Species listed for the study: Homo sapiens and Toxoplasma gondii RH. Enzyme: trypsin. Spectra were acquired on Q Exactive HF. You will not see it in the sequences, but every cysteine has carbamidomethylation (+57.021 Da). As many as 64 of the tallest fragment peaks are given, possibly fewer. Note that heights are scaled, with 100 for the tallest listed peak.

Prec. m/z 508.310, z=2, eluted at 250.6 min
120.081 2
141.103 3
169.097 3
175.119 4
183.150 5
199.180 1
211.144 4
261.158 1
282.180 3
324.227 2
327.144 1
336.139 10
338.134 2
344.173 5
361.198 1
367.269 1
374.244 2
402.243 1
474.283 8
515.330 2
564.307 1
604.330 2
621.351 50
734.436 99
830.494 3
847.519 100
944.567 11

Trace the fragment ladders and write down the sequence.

The uncharged mass of the precursor at m/z 508.310 (2+) is 1014.605 Da.

y ladder, starting at 19.018 for water plus a proton, read from the C-terminus:
y1 175.119: +156.101 = R
y2 361.198: +186.079 = W
y3 474.283: +113.085 = L/I
y4 621.351: +147.068 = F
y5 734.436: +113.085 = L/I
y6 847.519: +113.083 = L/I
y7 944.567: +97.048 = P
Last y -> MH+ (whole peptide): 71.05 = A

b series, reading in from the N-terminus, initial value a proton (1.007):
b2 169.097: +168.090 = a gap consistent with A + P
b3 282.180: +113.083 = L/I

This spectrum was matched to APLLFLWR, which has a computed mass of 1014.601 Da. Caveat: nothing in these steps tells L from I.

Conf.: confident
What each peak is:
mz,ion
120.081,F immonium
141.103,a(2)
169.097,b(2)
175.119,y(1)
183.150,internal PL-CO
211.144,internal PL
261.158,internal LF
282.180,b(3)
324.227,internal PLL
344.173,y(2)-NH3
361.198,y(2)
374.244,internal LLF
474.283,y(3)
604.330,y(4)-NH3
621.351,y(4)
734.436,y(5)
830.494,y(6)-NH3
847.519,y(6)
944.567,y(7)